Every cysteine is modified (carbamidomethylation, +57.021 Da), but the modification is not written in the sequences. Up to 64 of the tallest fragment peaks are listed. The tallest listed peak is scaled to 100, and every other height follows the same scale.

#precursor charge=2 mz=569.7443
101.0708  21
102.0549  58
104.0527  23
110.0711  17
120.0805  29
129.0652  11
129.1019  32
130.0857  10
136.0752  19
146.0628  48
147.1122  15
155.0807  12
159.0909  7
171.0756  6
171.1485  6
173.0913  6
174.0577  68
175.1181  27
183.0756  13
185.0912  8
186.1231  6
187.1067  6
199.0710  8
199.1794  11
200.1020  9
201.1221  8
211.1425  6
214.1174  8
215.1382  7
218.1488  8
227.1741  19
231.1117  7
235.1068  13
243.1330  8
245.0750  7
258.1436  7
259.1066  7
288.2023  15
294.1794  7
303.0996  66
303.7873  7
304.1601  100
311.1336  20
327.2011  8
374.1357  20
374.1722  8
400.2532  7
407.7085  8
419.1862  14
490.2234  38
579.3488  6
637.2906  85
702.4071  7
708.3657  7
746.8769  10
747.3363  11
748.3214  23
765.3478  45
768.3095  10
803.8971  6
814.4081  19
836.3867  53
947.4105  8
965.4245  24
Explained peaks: 101.0708 = Q immonium | 102.0549 = E immonium | 104.0527 = M immonium | 120.0805 = F immonium | 146.0628 = a1 | 174.0577 = b1 | 175.1181 = y1 | 200.1020 = internal AQ | 245.0750 = internal DE | 303.0996 = b2 | 304.1601 = y2 | 374.1357 = b3 | 374.1722 = y6-H2O++ | 419.1862 = y3 | 490.2234 = y4 | 637.2906 = y5 | 747.3363 = y6-H2O | 748.3214 = y6-NH3 | 765.3478 = y6 | 836.3867 = y7 | 947.4105 = y8-H2O | 965.4245 = y8
Candidate: [Acetyl]-MEAQFADER (high, 99%)
PTMs: acetylation on the N-terminus | Molecular formula: C47H71N13O18S | Bonds covered: 8 of 8 | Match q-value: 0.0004 | Neutral mass: 1137.474 Da

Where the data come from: This sample is of Actinia fragacea origin. Sample details: extract: SDT buffer protein extract, trypsin digest. Digestion enzyme: trypsin. The instrument was Q Exactive HF, and the fragmentation method was HCD.